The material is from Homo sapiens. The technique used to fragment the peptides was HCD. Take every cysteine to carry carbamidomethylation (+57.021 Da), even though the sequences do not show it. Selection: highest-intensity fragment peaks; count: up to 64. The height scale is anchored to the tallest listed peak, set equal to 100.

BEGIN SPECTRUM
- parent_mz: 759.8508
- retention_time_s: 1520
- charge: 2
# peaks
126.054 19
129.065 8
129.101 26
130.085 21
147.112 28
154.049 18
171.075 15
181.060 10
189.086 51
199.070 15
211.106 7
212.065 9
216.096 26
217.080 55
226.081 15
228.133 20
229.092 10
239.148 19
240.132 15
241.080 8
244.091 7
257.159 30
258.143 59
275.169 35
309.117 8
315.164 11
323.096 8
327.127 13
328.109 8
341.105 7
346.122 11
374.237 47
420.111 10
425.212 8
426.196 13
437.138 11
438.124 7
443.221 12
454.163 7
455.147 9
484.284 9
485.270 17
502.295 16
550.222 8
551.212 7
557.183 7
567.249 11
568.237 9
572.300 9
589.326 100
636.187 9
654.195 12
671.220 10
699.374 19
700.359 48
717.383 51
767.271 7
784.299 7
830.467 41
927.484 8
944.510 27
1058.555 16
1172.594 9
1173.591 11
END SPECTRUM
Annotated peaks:
  147.112 y1
  275.169 y2
  374.237 y3
  502.295 y4
  589.326 y5
  717.383 y6
  830.467 y7
  944.510 y8
  1058.555 y9
  217.080 b2
  346.122 b3
  129.101 y1-H2O
  130.085 y1-NH3
  257.159 y2-H2O
  258.143 y2-NH3
  484.284 y4-H2O
  485.270 y4-NH3
  572.300 y5-NH3
  699.374 y6-H2O
  700.359 y6-NH3
  927.484 y8-NH3
  199.070 b2-H2O
  328.109 b3-H2O
  557.183 b5-H2O
  671.220 b6-H2O
  784.299 b7-H2O
  189.086 a2
  216.096 int(QS)
  228.133 int(NL)
  229.092 int(NN)
  315.164 int(SQV)
  443.221 int(NLQS)
Putative peptide: SEEN(deam)NNLQSQVQK - more likely than not; alternatively SEENNNLQSQVQK via the M+1 peak - less likely